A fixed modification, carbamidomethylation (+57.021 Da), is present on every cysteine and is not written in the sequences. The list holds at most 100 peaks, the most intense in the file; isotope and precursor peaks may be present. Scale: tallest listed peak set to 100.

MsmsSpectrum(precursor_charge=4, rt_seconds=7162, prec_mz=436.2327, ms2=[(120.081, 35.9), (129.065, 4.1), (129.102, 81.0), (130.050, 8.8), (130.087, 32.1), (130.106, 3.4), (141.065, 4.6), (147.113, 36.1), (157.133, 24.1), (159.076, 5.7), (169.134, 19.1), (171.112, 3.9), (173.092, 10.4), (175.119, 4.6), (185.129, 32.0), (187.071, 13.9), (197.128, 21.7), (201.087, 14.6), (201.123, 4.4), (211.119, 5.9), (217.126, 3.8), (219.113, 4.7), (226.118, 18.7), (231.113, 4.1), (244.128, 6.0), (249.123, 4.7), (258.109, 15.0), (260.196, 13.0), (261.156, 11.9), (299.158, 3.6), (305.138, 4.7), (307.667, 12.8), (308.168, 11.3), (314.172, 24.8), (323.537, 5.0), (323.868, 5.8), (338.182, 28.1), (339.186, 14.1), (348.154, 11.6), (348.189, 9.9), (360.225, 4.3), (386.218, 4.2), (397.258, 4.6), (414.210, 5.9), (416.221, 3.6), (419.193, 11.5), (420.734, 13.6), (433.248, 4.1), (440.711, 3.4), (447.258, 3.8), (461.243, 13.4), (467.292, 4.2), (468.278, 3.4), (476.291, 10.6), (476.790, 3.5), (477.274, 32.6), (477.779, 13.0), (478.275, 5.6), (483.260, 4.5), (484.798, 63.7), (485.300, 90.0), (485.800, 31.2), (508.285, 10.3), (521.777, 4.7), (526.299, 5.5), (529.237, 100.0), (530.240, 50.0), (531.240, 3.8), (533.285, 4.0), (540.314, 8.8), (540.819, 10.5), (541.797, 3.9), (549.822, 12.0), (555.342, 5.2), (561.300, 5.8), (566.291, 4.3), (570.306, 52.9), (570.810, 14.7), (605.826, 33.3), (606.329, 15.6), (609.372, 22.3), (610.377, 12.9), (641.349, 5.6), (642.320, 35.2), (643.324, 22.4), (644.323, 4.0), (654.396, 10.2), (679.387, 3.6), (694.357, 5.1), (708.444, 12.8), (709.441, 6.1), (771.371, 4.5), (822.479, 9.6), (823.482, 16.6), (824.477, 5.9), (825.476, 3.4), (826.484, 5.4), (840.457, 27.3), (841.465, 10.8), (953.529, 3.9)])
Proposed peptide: IAEFAAGEIGEKEHLK (confidence 0.99)
Modified residues: none
Monoisotopic mass: 1740.9046 Da
Precursor mass error: -1.7 ppm
Explained intensity: 45%
Backbone bonds with an ion: 13 of 15
Taxon: Escherichia coli
Measured neutral mass: 1740.902 Da
Peak labels:
120.081	immonium F
129.102	y(1)-H2O
130.087	y(1)-NH3
130.106	y(1)-H2O M+1
147.113	y(1)
157.133	a(2)
185.129	b(2)
258.109	int. AGE
260.196	y(2)
314.172	b(3)
348.154	int. AEF
397.258	y(3)
419.193	int. AEFA
420.734	y(7)++
433.248	a(4)
461.243	b(4)
477.274	y(8)++
477.779	y(8)++ M+1
508.285	y(4)-H2O
526.299	y(4)
533.285	y(9)-NH3++
541.797	y(9)++
561.300	y(10)-H2O++
570.306	y(10)++
570.810	y(10)++ M+1
605.826	y(11)++
606.329	y(11)++ M+1
641.349	y(12)++
642.320	b(7)-H2O
643.324	b(7)-H2O M+1
644.323	b(7)-H2O M+2
654.396	y(5)
771.371	b(8)-H2O
840.457	y(7)
841.465	y(7) M+1

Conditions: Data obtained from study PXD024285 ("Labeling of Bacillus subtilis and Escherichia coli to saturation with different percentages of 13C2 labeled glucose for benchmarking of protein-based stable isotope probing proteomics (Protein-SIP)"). Species in the dataset: Escherichia coli and Bacillus subtilis subsp. subtilis 6051-HGW. Recorded for this sample: strain: K12; material: cells; medium: M9 minimal medium with glucose; treatment: glucose-2-13C labeling; dose: 0% 13C2 glucose (natural abundance). Digested with trypsin. Fragmentation by HCD; spectra measured on Q Exactive Plus.